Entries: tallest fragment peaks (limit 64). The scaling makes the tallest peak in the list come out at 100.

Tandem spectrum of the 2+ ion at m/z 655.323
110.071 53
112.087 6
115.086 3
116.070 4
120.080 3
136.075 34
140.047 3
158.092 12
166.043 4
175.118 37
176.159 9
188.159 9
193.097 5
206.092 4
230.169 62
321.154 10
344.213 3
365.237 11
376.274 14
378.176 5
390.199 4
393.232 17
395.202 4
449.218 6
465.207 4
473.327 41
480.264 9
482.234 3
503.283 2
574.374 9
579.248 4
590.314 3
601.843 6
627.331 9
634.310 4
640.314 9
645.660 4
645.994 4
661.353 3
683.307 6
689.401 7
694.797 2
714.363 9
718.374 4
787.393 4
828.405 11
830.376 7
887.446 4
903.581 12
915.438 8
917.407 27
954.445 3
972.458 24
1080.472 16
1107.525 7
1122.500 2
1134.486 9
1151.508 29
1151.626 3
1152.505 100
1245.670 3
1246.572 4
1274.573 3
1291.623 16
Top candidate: (tmt)-YSFSNSGYR
Match probability: 0.99
Modifications: a TMT 6/10/11-plex tag on the N-terminus; Elemental formula: C56[13C]4H85N14[15N]O18; Calculated monoisotopic mass: 1308.6302 Da; Cleavages seen: 8 of 8; Protein: Ig-like domain-containing protein (NEMVEDRAFT_v1g246645, A7SPS4); Residues the ladder does not order: none
Peaks accounted for:
110.071 53 unknown
112.087 6 Imm-R-NH3
115.086 3 unknown
116.070 4 unknown
120.080 3 Imm-F
136.075 34 Imm-Y
140.047 3 unknown
158.092 12 y1-NH3
166.043 4 unknown
175.118 37 y1
176.159 9 unknown
188.159 9 unknown
193.097 5 unknown
206.092 4 unknown
230.169 62 intact tag
321.154 10 y2-NH3
344.213 3 unknown
365.237 11 a1
376.274 14 unknown
378.176 5 y3-NH3
390.199 4 unknown
393.232 17 b1
395.202 4 y3
449.218 6 unknown
465.207 4 y4-NH3
473.327 41 unknown
480.264 9 b2
482.234 3 y4
503.283 2 unknown
574.374 9 unknown
579.248 4 y5-NH3
590.314 3 unknown
601.843 6 unknown
627.331 9 b3
634.310 4 unknown
640.314 9 unknown
645.660 4 unknown
645.994 4 unknown
661.353 3 unknown
683.307 6 y6
689.401 7 unknown
694.797 2 unknown
714.363 9 b4
718.374 4 unknown
787.393 4 unknown
828.405 11 b5
830.376 7 y7
887.446 4 a6
903.581 12 unknown
915.438 8 b6
917.407 27 y8
954.445 3 b7-H2O
972.458 24 b7
1080.472 16 unknown
1107.525 7 unknown
1122.500 2 unknown
1134.486 9 unknown
1151.508 29 unknown
1151.626 3 unknown
1152.505 100 unknown
1245.670 3 unknown
1246.572 4 unknown
1274.573 3 unknown
1291.623 16 unknown

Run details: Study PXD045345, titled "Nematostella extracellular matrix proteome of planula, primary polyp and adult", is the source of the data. Sample source (organism): Nematostella vectensis. Sample details: material: decellularized mesoglea (extracellular matrix). Protein cleavage by trypsin. The mass spectrometer was Q Exactive.